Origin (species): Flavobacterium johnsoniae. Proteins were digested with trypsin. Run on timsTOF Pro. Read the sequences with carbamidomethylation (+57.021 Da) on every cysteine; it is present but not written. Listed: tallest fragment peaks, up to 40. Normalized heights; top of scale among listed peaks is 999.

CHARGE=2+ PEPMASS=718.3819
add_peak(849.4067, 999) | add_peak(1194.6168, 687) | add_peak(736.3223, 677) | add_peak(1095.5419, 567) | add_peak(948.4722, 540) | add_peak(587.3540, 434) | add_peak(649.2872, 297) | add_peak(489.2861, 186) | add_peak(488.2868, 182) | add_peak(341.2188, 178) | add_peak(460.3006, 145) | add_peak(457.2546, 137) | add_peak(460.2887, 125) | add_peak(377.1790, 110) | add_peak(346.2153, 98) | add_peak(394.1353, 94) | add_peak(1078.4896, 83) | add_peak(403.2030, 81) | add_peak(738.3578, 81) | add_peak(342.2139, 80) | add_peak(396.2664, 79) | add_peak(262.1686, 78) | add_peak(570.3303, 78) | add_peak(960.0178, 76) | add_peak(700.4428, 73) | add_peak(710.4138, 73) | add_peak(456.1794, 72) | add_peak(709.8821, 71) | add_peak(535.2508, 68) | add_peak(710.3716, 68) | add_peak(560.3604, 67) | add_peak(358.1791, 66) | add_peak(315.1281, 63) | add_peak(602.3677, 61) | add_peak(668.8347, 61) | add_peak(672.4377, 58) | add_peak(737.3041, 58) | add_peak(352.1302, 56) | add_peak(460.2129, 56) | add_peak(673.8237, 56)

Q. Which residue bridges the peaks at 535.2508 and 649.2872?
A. The peaks are 114.0364 apart, matching asparagine (N) with residue mass 114.0429.

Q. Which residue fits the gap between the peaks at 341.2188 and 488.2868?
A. The separation is 147.0680, consistent with phenylalanine (F) at residue mass 147.0684.

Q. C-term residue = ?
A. It is arginine (R).

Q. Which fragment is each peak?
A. 377.1790 (y3 +DSR) | 535.2508 (y5 +GT) | 649.2872 (y6 +N) | 736.3223 (y7 +S) | 849.4067 (y8 +I) | 948.4722 (y9 +V) | 1095.5419 (y10 +F) | 1194.6168 (y11 +V) | 341.2188 (b3 +LQV) | 488.2868 (b4 +F) | 587.3540 (b5 +V) | 700.4428 (b6 +I) | 460.2129 (y4-H2O) | 570.3303 (b5-NH3) | 460.2887 (a4) | 346.2153 (int. VFV)

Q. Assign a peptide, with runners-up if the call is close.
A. LQVFVISNGTDSR
Reliability: very high, 99%

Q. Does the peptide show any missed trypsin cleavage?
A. Zero missed sites.

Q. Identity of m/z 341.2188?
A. m/z 341.2188 is identified as b3, representing the first 3 residues (LQV), charge 1+.

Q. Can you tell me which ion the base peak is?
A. The peak at m/z 849.4067 is y8: the last 8 residues (ISNGTDSR), charge 1+.

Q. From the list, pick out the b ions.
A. b3, b4, b5 and b6.